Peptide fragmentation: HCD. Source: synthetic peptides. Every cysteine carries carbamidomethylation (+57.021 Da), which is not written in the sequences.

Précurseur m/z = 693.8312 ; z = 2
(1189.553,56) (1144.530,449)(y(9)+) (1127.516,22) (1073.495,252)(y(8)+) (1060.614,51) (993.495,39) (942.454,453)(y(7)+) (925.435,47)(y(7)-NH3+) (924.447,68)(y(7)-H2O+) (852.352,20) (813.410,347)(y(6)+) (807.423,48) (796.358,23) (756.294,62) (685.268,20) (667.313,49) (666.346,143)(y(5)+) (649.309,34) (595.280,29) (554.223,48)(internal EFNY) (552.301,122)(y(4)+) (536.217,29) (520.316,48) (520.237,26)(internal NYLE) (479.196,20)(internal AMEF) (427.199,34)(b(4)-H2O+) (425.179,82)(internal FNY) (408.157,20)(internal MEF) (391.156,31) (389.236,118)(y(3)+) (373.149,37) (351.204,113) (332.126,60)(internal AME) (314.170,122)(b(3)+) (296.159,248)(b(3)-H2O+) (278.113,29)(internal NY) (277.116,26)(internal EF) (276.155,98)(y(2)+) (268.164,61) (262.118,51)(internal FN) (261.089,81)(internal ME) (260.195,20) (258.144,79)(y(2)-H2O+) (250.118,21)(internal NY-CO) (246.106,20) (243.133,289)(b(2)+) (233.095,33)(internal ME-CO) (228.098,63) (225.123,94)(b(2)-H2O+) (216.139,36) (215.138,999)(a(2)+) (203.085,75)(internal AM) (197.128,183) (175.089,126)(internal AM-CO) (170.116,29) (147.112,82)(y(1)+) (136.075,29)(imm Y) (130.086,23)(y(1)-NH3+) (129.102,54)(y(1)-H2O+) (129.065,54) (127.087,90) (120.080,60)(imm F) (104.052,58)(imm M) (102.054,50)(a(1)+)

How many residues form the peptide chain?
The peptide has 11 residues.

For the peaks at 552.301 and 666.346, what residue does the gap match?
Between the peaks lies a gap of 114.045, matching asparagine (N), for which the residue mass is 114.043.

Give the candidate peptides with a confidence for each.
  EIAMEFNYLEK | secure, 99%